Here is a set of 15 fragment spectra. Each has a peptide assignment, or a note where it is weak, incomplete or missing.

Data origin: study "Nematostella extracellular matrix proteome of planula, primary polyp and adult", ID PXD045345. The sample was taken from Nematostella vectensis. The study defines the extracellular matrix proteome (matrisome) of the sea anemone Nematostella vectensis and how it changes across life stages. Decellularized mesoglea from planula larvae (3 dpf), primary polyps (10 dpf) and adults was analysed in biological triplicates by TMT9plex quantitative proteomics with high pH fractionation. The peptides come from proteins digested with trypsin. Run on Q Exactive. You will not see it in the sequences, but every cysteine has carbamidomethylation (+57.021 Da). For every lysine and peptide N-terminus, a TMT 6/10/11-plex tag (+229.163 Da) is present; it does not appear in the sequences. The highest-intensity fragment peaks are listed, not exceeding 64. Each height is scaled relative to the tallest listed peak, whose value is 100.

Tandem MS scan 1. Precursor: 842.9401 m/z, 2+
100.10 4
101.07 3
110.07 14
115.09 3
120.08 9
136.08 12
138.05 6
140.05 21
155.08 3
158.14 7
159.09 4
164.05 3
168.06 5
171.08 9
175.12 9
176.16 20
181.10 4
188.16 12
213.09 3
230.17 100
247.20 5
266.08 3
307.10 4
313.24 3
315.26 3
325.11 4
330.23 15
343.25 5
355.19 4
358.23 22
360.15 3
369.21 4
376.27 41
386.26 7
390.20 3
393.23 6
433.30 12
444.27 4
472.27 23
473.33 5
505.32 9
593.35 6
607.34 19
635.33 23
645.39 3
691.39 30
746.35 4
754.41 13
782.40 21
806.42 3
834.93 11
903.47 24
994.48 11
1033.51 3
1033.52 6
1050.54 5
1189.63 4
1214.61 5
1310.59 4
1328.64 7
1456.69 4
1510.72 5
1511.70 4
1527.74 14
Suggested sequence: QNYFPDWEK
Est. probability: 99%
Runners-up: -
Ions assigned: 101.07 Q immonium, 120.08 F immonium, 136.08 Y immonium, 159.09 W immonium, 213.09 int. PD, 230.17 tag ion, 330.23 a1, 358.23 b1, 360.15 int. FPD, 376.27 y1, 444.27 a2, 472.27 b2, 505.32 y2, 607.34 a3, 635.33 b3, 691.39 y3, 754.41 a4, 782.40 b4, 806.42 y4, 903.47 y5, 994.48 b6, 1033.52 y6-NH3, 1050.54 y6

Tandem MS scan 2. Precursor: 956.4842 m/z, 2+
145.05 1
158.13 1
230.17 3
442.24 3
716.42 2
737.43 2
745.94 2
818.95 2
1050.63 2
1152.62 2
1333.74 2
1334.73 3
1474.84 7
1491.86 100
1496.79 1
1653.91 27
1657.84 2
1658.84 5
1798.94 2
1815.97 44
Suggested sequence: unidentified

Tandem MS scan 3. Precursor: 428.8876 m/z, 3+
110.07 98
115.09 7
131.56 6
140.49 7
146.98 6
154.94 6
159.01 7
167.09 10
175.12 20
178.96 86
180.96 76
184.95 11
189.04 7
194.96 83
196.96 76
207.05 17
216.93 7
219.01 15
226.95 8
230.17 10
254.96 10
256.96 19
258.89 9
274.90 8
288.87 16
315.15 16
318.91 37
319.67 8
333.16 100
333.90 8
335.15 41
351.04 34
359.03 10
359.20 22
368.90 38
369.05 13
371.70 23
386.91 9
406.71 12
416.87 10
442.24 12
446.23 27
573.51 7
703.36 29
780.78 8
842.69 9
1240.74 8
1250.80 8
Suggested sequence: not identified

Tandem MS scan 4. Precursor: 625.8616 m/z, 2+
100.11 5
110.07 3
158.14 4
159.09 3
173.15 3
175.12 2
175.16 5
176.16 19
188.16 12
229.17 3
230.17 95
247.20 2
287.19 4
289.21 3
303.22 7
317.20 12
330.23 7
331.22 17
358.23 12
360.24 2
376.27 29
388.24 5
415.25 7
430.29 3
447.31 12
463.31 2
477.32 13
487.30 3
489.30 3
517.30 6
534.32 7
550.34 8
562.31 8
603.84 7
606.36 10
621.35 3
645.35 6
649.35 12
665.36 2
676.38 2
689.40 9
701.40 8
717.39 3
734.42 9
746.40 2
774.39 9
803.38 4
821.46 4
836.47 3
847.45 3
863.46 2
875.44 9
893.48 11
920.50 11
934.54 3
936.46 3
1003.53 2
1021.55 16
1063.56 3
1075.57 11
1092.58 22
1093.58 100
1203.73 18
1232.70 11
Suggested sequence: QGFSPEK
Est. probability: 85%
Runners-up: something unlisted, 15%
Ions assigned: 230.17 tag ion, 330.23 a1, 358.23 b1, 376.27 y1, 415.25 b2, 487.30 y2-H2O, 534.32 a3, 562.31 b3, 621.35 a4, 649.35 b4, 689.40 y4, 746.40 b5, 836.47 y5, 847.45 a6, 875.44 b6, 893.48 y6

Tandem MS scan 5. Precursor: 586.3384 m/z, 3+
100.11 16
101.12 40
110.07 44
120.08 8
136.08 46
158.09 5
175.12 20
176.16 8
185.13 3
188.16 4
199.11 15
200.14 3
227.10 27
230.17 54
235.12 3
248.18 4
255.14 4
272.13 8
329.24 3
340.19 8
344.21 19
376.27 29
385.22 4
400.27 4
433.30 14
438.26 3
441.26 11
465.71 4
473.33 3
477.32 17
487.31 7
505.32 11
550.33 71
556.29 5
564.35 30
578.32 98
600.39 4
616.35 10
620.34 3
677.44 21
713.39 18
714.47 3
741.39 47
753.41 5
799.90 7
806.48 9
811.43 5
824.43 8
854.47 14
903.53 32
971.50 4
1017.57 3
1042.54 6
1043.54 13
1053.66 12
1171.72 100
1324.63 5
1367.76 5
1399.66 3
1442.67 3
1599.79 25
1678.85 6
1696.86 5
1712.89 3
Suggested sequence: NPHYLPELSTK
Est. probability: 99%
Runners-up: -
Ions assigned: 110.07 H immonium, 136.08 Y immonium, 199.11 int. PE-CO, 227.10 int. PE, 230.17 tag ion, 235.12 int. PH, 340.19 int. LPE, 344.21 b1, 376.27 y1, 441.26 b2, 477.32 y2, 550.33 a3, 564.35 y3, 578.32 b3, 677.44 y4, 713.39 a4, 741.39 b4, 806.48 y5, 854.47 b5, 903.53 y6

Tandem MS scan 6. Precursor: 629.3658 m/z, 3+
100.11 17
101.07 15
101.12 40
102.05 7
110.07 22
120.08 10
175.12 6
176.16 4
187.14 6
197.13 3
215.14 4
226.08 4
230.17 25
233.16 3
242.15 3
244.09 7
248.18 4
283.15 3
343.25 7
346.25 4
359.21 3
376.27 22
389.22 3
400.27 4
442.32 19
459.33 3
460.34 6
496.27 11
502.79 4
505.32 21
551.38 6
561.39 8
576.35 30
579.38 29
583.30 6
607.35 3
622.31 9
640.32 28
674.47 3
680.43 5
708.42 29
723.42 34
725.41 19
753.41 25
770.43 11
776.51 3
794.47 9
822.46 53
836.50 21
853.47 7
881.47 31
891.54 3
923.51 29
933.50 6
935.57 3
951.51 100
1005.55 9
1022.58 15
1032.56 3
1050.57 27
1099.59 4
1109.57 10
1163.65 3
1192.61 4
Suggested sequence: LVHENEVLFAEK
Est. probability: 99%
Runners-up: -
Ions assigned: 102.05 E immonium, 110.07 H immonium, 120.08 F immonium, 226.08 int. EN-H2O, 230.17 tag ion, 244.09 int. EN, 343.25 b1, 376.27 y1, 442.32 b2, 505.32 y2, 551.38 a3, 576.35 y3, 579.38 b3, 680.43 a4, 708.42 b4, 723.42 y4, 794.47 a5, 822.46 b5, 836.50 y5, 923.51 a6, 933.50 b6-H2O, 935.57 y6, 951.51 b6, 1022.58 a7, 1032.56 b7-H2O, 1050.57 b7, 1163.65 b8

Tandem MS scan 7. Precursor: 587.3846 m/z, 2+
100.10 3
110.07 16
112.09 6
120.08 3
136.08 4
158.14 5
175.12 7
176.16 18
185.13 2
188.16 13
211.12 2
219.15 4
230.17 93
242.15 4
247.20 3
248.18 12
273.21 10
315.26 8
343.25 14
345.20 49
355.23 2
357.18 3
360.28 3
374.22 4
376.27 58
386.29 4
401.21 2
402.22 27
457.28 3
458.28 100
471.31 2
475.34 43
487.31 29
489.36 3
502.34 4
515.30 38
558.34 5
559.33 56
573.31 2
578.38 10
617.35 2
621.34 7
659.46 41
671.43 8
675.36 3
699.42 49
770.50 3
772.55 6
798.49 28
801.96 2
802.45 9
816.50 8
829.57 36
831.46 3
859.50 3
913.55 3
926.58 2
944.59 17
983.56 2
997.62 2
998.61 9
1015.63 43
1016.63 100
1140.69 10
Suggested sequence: DGIAIVK
Est. probability: 50%
Runners-up: something unlisted, 50%
Ions assigned: 230.17 tag ion, 242.15 int. GIA, 345.20 b1, 355.23 int. GIAI, 374.22 a2, 376.27 y1, 402.22 b2, 475.34 y2, 487.31 a3, 515.30 b3, 578.38 parent-H2O^2, 659.46 y4, 671.43 a5, 699.42 b5, 770.50 a6, 772.55 y5, 798.49 b6, 829.57 y6

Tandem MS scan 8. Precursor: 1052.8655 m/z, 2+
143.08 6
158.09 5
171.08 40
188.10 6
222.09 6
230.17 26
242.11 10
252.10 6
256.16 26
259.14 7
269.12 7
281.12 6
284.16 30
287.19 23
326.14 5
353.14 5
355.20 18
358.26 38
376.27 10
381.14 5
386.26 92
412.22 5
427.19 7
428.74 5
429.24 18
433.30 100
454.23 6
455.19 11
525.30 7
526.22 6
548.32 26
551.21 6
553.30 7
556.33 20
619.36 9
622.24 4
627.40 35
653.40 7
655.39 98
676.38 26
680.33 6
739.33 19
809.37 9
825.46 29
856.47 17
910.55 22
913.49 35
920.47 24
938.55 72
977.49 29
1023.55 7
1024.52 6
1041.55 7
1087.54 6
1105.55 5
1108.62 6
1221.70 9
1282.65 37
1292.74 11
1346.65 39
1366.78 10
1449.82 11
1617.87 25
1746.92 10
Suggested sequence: no reliable match

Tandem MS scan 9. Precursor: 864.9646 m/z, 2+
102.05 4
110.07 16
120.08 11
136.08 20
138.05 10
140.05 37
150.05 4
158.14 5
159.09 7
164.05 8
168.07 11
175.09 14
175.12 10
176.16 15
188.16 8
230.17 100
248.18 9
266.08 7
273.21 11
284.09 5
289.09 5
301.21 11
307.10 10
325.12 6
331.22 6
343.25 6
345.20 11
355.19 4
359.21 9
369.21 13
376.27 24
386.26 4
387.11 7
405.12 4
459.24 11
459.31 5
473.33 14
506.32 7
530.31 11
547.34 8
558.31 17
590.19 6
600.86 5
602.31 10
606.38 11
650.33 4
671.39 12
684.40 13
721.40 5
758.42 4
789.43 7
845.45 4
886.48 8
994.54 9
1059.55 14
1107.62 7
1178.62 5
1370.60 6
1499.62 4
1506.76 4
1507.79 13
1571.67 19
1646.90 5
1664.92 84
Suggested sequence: DNVISSVDFM(ox)K
Est. probability: 90%
Runners-up: -
Ions assigned: 120.08 F immonium, 230.17 tag ion, 345.20 b1, 376.27 y1, 459.24 b2, 459.31 y2-CH4SO, 530.31 a3, 558.31 b3, 606.38 y3-CH4SO, 671.39 b4, 721.40 y4-CH4SO, 758.42 b5, 845.45 b6, 994.54 y7-CH4SO, 1059.55 b8, 1107.62 y8-CH4SO

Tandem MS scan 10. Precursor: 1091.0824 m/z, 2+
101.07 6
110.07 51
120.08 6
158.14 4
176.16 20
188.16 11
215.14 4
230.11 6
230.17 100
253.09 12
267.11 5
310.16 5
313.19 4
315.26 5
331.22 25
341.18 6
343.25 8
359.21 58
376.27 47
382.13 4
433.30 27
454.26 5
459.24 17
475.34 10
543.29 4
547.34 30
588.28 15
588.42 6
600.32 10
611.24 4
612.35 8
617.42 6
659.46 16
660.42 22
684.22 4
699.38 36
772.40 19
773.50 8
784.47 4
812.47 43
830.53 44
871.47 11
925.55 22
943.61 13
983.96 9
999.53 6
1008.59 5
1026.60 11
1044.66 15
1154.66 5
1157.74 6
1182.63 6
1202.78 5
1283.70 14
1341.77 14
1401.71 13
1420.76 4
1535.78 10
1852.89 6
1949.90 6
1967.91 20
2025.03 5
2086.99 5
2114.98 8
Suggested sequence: NDELAVQCFTDALVK
Est. probability: 95%
Runners-up: -
Ions assigned: 101.07 Q immonium, 120.08 F immonium, 230.17 tag ion, 376.27 y1, 459.24 b2, 475.34 y2, 588.28 b3, 588.42 y3, 659.46 y4, 772.40 b5, 871.47 b6, 999.53 b7, 1182.63 y8

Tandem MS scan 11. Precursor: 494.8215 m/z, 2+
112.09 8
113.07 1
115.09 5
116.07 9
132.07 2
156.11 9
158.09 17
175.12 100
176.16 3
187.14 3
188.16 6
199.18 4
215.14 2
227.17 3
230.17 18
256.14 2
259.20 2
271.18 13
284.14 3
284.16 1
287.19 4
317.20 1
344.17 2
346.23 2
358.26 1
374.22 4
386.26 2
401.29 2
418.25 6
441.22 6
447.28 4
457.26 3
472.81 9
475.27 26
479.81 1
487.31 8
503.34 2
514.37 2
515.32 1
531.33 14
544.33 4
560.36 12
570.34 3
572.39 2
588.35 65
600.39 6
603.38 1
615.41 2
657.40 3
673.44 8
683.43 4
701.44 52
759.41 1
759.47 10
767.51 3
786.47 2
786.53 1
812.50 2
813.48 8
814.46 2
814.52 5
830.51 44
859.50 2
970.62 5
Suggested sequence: GSTLLLR
Est. probability: 85%
Runners-up: something unlisted, 15%
Ions assigned: 112.09 R-NH3 immonium, 158.09 y1-NH3, 175.12 y1, 187.14 int. TL-CO, 199.18 int. LL-CO, 215.14 int. TL, 227.17 int. LL, 230.17 tag ion, 259.20 a1, 271.18 y2-NH3, 287.19 b1, 346.23 a2, 374.22 b2, 401.29 y3, 447.28 a3, 457.26 b3-H2O, 475.27 b3, 514.37 y4, 560.36 a4, 570.34 b4-H2O, 588.35 b4, 615.41 y5, 673.44 a5, 683.43 b5-H2O, 701.44 b5, 786.53 a6, 814.52 b6

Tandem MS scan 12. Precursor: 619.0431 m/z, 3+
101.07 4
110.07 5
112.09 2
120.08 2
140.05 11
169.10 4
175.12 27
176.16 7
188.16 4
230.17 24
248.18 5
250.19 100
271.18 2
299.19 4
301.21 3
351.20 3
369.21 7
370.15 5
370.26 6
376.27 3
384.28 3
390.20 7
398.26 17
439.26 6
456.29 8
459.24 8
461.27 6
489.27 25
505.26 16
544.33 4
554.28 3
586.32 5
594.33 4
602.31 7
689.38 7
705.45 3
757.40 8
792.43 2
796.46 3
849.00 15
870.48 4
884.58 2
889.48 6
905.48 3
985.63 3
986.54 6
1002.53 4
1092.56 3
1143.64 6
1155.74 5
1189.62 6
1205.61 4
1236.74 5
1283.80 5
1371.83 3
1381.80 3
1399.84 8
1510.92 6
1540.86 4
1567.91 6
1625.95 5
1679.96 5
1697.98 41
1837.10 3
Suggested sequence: not identified

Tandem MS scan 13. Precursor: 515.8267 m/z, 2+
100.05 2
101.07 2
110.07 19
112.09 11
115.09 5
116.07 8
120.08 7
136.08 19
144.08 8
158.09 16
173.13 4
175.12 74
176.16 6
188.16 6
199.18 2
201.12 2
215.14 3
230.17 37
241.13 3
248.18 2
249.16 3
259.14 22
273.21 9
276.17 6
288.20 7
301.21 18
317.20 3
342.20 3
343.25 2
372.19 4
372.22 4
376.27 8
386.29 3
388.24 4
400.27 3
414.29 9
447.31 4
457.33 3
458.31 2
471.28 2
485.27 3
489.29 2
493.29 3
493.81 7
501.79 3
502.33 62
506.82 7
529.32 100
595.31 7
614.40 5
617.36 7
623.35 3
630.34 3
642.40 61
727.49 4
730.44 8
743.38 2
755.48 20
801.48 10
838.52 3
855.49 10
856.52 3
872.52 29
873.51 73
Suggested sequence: ALDIITR
Est. probability: 80%
Runners-up: AIDLLTR, 5%; something unlisted, 15%
Mass alone cannot separate the I and L versions.
Ions assigned, taking the likeliest candidate: 112.09 R-NH3 immonium, 158.09 y1-NH3, 175.12 y1, 215.14 int. IT, 230.17 tag ion, 259.14 y2-NH3, 273.21 a1, 276.17 y2, 301.21 b1, 342.20 int. LDI, 372.22 y3-NH3, 386.29 a2, 414.29 b2, 502.33 y4, 506.82 parent-H2O^2, 529.32 b3, 614.40 a4, 617.36 y5, 642.40 b4, 727.49 a5, 730.44 y6, 755.48 b5, 838.52 b6-H2O

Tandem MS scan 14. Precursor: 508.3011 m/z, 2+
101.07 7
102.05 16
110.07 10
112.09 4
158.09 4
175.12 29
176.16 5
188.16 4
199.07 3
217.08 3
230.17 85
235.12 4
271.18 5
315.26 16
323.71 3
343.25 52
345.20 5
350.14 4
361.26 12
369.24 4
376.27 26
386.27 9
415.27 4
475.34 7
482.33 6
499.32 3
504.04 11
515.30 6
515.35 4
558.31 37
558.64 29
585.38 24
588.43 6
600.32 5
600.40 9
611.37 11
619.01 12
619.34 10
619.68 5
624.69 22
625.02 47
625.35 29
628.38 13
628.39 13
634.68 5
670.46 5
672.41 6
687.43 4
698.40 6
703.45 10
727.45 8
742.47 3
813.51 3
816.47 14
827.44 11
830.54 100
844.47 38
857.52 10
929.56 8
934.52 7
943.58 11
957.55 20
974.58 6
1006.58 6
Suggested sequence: none found

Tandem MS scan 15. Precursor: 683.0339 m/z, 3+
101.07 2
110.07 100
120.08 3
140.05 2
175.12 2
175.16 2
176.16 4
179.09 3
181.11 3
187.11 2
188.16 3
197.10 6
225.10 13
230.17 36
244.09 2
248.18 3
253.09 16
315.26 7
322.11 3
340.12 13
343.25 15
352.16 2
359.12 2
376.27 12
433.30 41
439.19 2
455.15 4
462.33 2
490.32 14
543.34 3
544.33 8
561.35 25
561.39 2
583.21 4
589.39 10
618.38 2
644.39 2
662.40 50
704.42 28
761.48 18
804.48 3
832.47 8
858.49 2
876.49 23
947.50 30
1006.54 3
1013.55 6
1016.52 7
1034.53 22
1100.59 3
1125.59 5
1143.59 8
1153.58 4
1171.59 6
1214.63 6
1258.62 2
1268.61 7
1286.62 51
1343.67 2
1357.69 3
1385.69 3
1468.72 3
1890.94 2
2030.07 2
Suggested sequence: none found